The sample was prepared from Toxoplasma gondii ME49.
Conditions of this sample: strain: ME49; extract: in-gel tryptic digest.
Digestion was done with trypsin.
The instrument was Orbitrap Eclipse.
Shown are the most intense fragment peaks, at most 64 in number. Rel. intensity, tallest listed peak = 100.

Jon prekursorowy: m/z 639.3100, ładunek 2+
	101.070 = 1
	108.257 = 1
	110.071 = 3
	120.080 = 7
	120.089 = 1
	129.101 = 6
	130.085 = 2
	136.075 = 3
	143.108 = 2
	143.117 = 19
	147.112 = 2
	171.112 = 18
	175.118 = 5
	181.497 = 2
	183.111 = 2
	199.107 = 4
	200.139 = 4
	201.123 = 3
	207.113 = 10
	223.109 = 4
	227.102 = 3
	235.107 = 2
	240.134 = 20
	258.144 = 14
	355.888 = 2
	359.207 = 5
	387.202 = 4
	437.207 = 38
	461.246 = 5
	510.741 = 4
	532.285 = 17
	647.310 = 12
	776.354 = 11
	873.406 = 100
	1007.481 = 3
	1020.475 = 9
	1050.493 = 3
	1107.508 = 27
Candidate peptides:
- AVSFPEDAGASAR (almost certain, 99%)
Modified residues: none; Chemical formula: C54H84N16O20; Matched intensity: 87%; Backbone bonds with an ion: 8 of 12; Measured neutral mass: 1276.605 Da; Stretches of unproven order: A1-V2, G9-A12
Peak annotations:
120.080	immonium F
143.117	a2
171.112	b2
175.118	y1
199.107	int. PE-CO
207.113	int. SF-CO
227.102	int. PE
235.107	int. SF
240.134	b3-H2O
258.144	b3
387.202	b4-H2O
437.207	y9 2+
461.246	y5
510.741	y10 2+
532.285	y6
647.310	y7
776.354	y8
873.406	y9
1020.475	y10
1107.508	y11